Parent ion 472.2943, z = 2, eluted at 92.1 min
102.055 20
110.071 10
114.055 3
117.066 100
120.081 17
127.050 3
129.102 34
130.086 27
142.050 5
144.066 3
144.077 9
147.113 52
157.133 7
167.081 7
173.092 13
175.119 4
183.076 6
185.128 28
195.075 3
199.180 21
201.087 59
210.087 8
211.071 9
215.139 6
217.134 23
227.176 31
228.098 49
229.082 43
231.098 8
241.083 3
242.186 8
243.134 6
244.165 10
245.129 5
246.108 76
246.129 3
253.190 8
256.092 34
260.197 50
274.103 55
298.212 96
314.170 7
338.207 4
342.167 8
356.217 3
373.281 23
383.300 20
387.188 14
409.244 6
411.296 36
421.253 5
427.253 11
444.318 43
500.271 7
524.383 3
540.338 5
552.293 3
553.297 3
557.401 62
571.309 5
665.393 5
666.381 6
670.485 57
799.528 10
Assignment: (cam)-SEILALLK, moderate, 80%
Observed mass: 942.574 Da
Peak assignments: 102.055: immonium E, 117.066: a1, 129.102: y1-18, 130.086: y1-17, 147.113: y1, 157.133: int(LA-28), 185.128: int(LA), 199.180: int(IL-28), 215.139: int(EI-28), 227.176: int(IL), 242.186: y2-18, 243.134: int(EI), 246.108: a2, 256.092: b2-18, 260.197: y2, 274.103: b2, 298.212: int(ILA), 338.207: int(EIL-18), 356.217: int(EIL), 373.281: y3, 387.188: b3, 411.296: int(ILAL), 427.253: int(EILA), 444.318: y4, 500.271: b4, 553.297: b5-18, 557.401: y5, 571.309: b5, 666.381: b6-18, 670.485: y6, 799.528: y7

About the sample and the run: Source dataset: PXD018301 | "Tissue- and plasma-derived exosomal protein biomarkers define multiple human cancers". Organisms in this study: Homo sapiens and Mus musculus. Conditions of this sample: strain: Pan02 (pancreatic cancer cell line); material: exosomes from cell culture supernatant; extract: sequential ultracentrifugation, tryptic digest. For digestion, trypsin was used. Fragmentation method: HCD.